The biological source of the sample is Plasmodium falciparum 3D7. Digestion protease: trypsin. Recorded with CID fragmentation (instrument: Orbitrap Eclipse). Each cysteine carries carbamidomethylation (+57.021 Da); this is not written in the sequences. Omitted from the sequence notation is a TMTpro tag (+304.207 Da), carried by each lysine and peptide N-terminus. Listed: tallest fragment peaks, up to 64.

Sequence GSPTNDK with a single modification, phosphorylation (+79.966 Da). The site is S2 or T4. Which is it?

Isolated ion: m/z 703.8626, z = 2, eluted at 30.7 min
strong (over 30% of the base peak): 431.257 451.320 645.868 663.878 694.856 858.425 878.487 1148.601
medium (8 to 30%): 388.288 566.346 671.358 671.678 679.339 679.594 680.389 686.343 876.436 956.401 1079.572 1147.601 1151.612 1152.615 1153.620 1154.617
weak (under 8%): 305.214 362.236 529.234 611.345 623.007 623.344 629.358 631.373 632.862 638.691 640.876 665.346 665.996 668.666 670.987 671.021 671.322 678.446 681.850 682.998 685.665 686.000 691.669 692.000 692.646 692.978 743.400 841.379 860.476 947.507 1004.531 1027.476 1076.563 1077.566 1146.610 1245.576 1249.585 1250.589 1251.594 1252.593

Evidence: b2 at 529.234 and y5 at 878.487. Fits S2. Does not fit T4. The answer is S2, corresponding to GS(+79.97)PTNDK.

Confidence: almost certain
Peak annotations: 431.26 is b2-H3PO4, 878.49 is y5, 451.32 is y1, 694.86 is parent-H2O++, 858.43 is b6-H3PO4, 956.40 is b6, 566.35 is y2, 680.39 is y3, 305.21 is cleaved tag, 860.48 is y5-H2O, 362.24 is b1, 529.23 is b2, 947.51 is y6-H3PO4, 841.38 is b5, 1027.48 is y6-H2O, 629.36 is b4-H3PO4, 743.40 is b5-H3PO4